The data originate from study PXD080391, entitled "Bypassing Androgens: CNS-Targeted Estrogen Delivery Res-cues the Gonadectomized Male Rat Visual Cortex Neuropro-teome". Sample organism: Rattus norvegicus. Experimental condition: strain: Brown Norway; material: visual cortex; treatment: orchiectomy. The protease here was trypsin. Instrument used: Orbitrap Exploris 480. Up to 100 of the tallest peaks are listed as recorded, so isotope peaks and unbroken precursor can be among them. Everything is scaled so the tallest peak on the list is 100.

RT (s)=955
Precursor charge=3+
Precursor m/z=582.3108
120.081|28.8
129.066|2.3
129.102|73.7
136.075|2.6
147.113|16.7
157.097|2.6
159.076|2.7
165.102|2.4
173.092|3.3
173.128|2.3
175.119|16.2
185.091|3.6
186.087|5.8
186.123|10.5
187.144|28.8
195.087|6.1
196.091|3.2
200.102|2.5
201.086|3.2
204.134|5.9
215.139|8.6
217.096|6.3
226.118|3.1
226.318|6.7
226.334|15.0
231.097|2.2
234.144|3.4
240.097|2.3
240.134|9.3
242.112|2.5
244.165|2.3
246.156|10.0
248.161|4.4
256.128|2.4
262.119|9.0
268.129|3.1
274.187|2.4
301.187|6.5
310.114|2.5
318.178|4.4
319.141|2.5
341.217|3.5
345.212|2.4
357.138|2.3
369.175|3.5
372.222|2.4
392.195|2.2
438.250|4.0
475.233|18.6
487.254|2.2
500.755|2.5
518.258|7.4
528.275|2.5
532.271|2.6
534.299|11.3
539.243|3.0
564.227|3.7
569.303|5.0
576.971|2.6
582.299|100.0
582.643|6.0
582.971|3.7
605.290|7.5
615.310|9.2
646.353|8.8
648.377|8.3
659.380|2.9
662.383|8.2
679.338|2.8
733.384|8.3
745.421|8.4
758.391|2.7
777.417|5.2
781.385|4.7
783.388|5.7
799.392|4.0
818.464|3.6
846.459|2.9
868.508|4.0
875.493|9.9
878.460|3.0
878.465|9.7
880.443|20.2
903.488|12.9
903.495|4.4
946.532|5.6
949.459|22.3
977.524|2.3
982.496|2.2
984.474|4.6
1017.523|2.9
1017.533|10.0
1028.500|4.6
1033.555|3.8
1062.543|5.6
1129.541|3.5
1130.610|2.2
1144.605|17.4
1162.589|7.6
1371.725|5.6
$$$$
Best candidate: KTGSPGSPSAGGVQSTAKK
Probability: 90%
Formula: C72H125N23O27 | Theoretical neutral mass: 1743.9115 Da | Backbone bonds with an ion: 11 of 18 | Precursor neutral mass: 1743.911 Da
Ion assignments: 147.113 is y1+, 662.383 is y6+, 818.464 is y8+, 875.493 is y9+, 438.250 is y9++, 946.532 is y10+, 1033.555 is y11+, 1130.610 is y12+, 1371.725 is y15+, 758.391 is y17++, 528.275 is b6+, 615.310 is b7+, 799.392 is b9+, 984.474 is b12+, 129.102 is y1-H2O+, 372.222 is y7-H2O++, 256.128 is b6-NH3++, 781.385 is b9-H2O+